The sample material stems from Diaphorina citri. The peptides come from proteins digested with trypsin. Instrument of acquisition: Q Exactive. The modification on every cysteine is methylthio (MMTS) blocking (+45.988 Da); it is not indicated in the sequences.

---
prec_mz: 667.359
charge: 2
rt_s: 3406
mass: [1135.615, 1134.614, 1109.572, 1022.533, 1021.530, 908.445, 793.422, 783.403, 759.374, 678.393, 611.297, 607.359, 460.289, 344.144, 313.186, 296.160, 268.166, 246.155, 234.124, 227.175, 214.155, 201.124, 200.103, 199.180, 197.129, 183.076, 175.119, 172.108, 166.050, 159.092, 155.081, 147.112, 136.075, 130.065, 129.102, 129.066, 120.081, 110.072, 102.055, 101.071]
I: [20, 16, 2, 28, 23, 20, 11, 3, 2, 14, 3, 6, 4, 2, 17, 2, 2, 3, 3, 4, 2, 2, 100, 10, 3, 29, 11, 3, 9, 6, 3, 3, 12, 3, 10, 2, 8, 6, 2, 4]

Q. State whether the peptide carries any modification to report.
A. No reportable modification.

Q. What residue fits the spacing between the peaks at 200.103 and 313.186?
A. The match is leucine or isoleucine (L/I): gap 113.083, residue mass 113.084.

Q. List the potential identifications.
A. AQILDDAFTLAR
Match probability: 0.99

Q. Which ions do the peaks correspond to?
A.
ion	m/z
b2	200.10
b2-NH3	183.08
y9 iso1	1022.53
y9	1021.53
y8	908.45
y10 iso1	1135.62
b3	313.19
y10	1134.61
y6	678.39
y1	175.12
y7	793.42
internal IL-CO	199.18
imm F	120.08
y5	607.36
internal IL	227.18
y4	460.29
imm Q	101.07
a2	172.11
y2	246.16
b3-NH3	296.16
internal LDD	344.14

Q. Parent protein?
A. Aminopeptidase N (LOC103509111, A0A3Q0IST3), residues 186 to 197; the same sequence is also encoded elsewhere (other genes: 1).

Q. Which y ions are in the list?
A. y1, y2, y4, y5, y6, y7, y8, y9 and y10.

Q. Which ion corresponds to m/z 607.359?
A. That's y5 at m/z 607.359, in other words the last 5 residues (FTLAR), charge 1+.